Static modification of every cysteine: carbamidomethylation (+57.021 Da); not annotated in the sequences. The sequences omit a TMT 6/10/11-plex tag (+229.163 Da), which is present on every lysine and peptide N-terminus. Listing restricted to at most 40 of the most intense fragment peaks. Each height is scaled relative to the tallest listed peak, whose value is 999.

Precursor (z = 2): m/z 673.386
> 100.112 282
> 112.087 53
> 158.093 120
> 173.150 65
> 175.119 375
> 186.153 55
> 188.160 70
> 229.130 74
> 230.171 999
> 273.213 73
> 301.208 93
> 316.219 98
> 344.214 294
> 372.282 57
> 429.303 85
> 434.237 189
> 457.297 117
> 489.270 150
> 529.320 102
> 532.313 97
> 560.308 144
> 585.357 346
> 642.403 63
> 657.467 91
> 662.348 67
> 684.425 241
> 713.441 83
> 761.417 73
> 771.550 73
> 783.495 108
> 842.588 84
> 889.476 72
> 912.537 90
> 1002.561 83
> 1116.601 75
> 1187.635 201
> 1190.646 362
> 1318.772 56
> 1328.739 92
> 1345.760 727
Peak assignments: 175.119 = y1; 434.237 = y4; 662.348 = y6; 761.417 = y7; 889.476 = y8; 1002.561 = y9; 344.214 = b1; 457.297 = b2; 585.357 = b3; 684.425 = b4; 783.495 = b5; 912.537 = b6; 158.093 = y1-17; 229.130 = y2-17; 316.219 = a1; 429.303 = a2; 1345.760 = precursor; 112.087 = imm R-17; 230.171 = tag ion
Best hit: NLQVVETSAR
Est. probability: 99%
Bonds covered: 7 of 9; Order not shown by the fragments: T7-A9

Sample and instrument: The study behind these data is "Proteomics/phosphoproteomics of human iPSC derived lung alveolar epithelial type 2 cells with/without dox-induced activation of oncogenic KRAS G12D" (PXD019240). The material is from Homo sapiens. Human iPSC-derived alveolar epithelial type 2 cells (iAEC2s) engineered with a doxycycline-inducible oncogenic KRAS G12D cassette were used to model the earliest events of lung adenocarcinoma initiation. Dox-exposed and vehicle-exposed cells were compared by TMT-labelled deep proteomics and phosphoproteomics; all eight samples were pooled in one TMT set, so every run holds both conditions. The peptides come from proteins digested with trypsin. Instrument for these spectra: Q Exactive HF-X. Peaks come from MaxQuant's processed lists, in which most multiply charged fragments are given as 1+.